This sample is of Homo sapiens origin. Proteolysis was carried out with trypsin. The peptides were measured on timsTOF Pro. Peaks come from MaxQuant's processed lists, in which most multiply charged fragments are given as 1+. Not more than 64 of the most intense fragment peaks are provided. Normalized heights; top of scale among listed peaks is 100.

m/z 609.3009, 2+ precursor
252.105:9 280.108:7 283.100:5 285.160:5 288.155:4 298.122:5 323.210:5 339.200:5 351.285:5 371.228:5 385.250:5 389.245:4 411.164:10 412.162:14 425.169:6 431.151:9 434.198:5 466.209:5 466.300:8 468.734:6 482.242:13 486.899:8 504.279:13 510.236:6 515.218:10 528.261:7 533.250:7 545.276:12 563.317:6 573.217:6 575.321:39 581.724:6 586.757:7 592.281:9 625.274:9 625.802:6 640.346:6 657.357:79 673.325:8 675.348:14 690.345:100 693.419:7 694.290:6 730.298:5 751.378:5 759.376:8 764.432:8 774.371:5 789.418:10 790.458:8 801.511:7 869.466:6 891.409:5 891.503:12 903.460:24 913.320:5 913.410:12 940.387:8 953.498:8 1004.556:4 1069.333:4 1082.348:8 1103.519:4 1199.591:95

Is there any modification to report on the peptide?
Yes, report deamidation on N5.

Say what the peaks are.
389.245,y_3
575.321,y_4
690.345,y_5
789.418,y_6
903.460,y_7
545.276,y_8 2+
528.261,b_4
371.228,y_3-H2O
673.325,y_5-NH3
298.122,b_2-NH3
412.162,b_3-NH3
625.274,b_5-H2O
940.387,b_7-H2O

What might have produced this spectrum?
QWNVN(+0.98)WEIK
Match confidence: 0.99
Also possible: none

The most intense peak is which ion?
It is y_5 at m/z 690.345: the last 5 residues (NWEIK), charge 1+.

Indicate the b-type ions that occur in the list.
b4.